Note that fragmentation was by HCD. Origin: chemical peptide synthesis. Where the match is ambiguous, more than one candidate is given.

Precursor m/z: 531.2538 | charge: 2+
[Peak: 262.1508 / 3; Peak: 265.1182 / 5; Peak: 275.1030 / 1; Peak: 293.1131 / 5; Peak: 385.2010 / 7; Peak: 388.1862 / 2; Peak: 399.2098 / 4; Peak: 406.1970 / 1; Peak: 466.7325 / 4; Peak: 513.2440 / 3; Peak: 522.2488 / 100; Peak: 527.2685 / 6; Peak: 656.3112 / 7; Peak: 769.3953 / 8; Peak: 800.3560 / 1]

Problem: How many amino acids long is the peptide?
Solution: 8 residues.

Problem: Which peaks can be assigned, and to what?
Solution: 262.1508 (y(2)); 399.2098 (y(3)); 527.2685 (y(4)); 656.3112 (y(5)); 769.3953 (y(6)); 385.2010 (y(6)²⁺); 466.7325 (y(7)²⁺); 293.1131 (b(2)); 406.1970 (b(3)); 800.3560 (b(6)); 275.1030 (b(2)-H2O); 388.1862 (b(3)-H2O); 265.1182 (a(2)); 522.2488 (precursor-H2O²⁺)

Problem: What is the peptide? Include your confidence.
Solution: EYLEQHSR
Estimated confidence: near certain

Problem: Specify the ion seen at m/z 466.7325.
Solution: The peak at m/z 466.7325 is assigned to y(7)²⁺, which represents the last 7 residues (YLEQHSR), charge 2+.